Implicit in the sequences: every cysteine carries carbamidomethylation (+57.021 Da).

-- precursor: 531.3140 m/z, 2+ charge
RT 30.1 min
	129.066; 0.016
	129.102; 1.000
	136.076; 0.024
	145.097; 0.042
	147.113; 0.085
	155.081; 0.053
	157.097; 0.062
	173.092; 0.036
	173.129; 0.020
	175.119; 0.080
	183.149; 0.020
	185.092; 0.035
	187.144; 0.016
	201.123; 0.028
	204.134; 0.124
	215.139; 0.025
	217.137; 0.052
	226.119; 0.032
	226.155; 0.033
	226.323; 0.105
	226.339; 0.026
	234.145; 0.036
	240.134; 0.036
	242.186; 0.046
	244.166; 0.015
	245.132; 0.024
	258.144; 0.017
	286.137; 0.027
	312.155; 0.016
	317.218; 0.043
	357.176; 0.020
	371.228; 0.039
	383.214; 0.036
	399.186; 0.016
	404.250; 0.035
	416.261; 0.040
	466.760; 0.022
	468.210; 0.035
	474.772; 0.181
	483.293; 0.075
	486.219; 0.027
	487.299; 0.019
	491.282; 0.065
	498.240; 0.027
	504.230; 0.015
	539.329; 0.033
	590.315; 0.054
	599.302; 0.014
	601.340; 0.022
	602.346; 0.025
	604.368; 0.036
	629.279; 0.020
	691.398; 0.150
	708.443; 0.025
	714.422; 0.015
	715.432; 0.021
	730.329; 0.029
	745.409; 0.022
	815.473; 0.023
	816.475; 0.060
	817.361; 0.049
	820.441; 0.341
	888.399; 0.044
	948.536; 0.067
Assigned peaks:
- y1+ +K, 147.113
- y2+ +G, 204.134
- y3+ +I, 317.218
- y4+ +S, 404.250
- y5+ +S, 491.282
- y6+ +L, 604.368
- y7+ +S, 691.398
- y8+ +E, 820.441
- y9+ +K, 948.536
- y9++, 474.772
- b2+ +IK, 242.186
- b3+ +E, 371.228
- b7+, 745.409
- y1-H2O+, 129.102
- SIG-H2O internal, 240.134
- SIG internal, 258.144
Peptide call: IKESLSSIGK, probability 0.99
Chemical formula: C46H84N12O16; Calculated monoisotopic mass: 1060.6128 Da; Mass error: +0.6 ppm; Share of listed intensity explained: 59%; Bond coverage: 9 of 9; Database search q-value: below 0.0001; Protein: Protein FAM136A (Fam136a, B0BN94); Residues: 129-138; Species: Rattus norvegicus; Stretches of unproven order: none
Probably mixed in: MLTINPSKR, 2+, precursor 530.30. Ions: y1+ 175.119, b2+ 245.132, y4+ 487.299, y5+ 601.340, y6+ 714.422, y7+ 815.473

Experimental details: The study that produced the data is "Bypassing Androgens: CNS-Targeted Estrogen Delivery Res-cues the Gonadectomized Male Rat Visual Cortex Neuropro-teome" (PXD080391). Derived from Rattus norvegicus. Conditions of this sample: strain: Brown Norway; material: visual cortex. Peptides were generated by digestion with trypsin. Data acquired on Orbitrap Exploris 480.